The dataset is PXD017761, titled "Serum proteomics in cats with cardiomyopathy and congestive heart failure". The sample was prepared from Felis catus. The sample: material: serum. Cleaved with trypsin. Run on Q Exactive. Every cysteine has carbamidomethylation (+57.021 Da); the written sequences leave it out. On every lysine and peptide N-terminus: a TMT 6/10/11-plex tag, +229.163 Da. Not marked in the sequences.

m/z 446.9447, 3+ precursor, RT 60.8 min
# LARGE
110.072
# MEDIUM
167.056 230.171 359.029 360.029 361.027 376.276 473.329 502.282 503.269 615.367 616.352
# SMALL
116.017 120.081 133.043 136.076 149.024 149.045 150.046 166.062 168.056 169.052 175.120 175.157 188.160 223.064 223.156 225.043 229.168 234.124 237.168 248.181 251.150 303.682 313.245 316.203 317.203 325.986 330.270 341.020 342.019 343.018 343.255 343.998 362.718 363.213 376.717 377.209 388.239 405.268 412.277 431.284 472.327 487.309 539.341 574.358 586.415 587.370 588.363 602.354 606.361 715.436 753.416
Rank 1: SAN[+0.9840]LHLPK 0.98
Modifications: deamidation on N3 | Chemical formula: C55[13C]8H105N13[15N]2O16 | Calculated mass: 1337.8073 Da | Cleavages seen: 7 of 7 | Stretches of unproven order: none
Identified fragments: immonium H 110.072 | internal LH-CO 223.156 | whole tag 230.171 | y2++ 237.168 | internal LH 251.150 | b1+ 317.203 | y1+ 376.276 | b5++ 377.209 | b2+ 388.239 | y2+ 473.329 | b3+ 503.269 | y3+ 586.415 | b4+ 616.352 | b5+ 753.416